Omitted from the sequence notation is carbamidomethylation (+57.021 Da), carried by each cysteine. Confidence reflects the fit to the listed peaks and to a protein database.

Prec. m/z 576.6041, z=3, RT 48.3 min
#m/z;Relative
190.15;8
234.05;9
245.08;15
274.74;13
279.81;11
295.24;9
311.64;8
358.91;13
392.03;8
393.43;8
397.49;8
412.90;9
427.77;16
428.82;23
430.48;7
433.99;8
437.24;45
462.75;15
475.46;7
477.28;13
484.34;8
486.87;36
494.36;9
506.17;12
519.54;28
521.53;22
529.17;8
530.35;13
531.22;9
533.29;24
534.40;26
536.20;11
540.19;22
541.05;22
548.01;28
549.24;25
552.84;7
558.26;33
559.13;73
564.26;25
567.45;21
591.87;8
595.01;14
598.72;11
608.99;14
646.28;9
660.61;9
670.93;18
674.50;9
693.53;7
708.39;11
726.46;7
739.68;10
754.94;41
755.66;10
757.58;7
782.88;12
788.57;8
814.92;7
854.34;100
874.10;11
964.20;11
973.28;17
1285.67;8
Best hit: VDDIACSLVSNFMEK
Assignment confidence: secure
Chemical formula: C73H118N18O26S2
Calculated monoisotopic mass: 1726.7906 Da
Precursor mass error: -0.1 ppm
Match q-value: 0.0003
Residues whose order the peaks leave open: D3-S7, S10-K15
Ion assignments:
* 427.77 = y7²⁺
* 428.82 = b8-H2O²⁺
* 437.24 = b8²⁺
* 484.34 = y8²⁺
* 486.87 = b9²⁺
* 536.20 = y4-H2O
* 754.94 = y6
* 757.58 = y13²⁺
* 814.92 = y14²⁺
* 854.34 = y7
* 874.10 = b8
* 973.28 = b9

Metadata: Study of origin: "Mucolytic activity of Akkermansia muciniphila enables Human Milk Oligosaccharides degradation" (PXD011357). The biological source of the sample is Akkermansia muciniphila ATCC BAA-835. The sample: strain: Muc T (ATCC BAA-835); material: cells; genotype: wild type; medium: basal medium with 0.5% purified mucin; time: 15 h. Digestion enzyme: trypsin. Peptides were fragmented with CID and the spectra were recorded on LTQ Orbitrap. The fragment scans are low resolution (about ±0.5 m/z).